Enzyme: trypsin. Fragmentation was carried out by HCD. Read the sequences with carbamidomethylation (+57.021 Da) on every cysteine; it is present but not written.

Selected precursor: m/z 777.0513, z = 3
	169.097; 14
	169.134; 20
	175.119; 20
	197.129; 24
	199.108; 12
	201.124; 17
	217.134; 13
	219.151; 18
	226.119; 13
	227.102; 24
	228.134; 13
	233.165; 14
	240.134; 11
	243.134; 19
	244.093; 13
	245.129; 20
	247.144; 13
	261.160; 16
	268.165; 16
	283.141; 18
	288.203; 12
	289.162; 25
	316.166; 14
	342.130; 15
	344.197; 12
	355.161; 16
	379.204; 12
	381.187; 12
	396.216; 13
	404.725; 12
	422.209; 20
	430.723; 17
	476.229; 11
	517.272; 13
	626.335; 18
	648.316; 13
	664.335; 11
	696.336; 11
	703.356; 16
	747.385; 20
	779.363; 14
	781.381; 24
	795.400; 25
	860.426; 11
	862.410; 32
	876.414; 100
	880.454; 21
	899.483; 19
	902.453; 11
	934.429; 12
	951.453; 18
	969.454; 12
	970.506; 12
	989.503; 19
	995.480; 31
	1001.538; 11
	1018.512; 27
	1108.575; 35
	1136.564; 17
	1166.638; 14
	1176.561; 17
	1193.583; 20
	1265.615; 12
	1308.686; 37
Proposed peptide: QLHLANNCLEFLPDELGSMK [0.99]
Bond coverage: 9 of 19
Measured neutral mass: 2328.132 Da
Order not shown by the fragments: Q1-N7, E15-L16, G17-K20
Ion assignments: 422.21 y4+ | 664.34 y6+ | 779.36 y7+ | 876.41 y8+ | 989.50 y9+ | 1136.56 y10+ | 1265.62 y11+ | 396.22 b7++ | 951.45 b8+ | 476.23 b8++ | 1193.58 b10+ | 934.43 b8-NH3+ | 1176.56 b10-NH3+ | 342.13 internal-PDE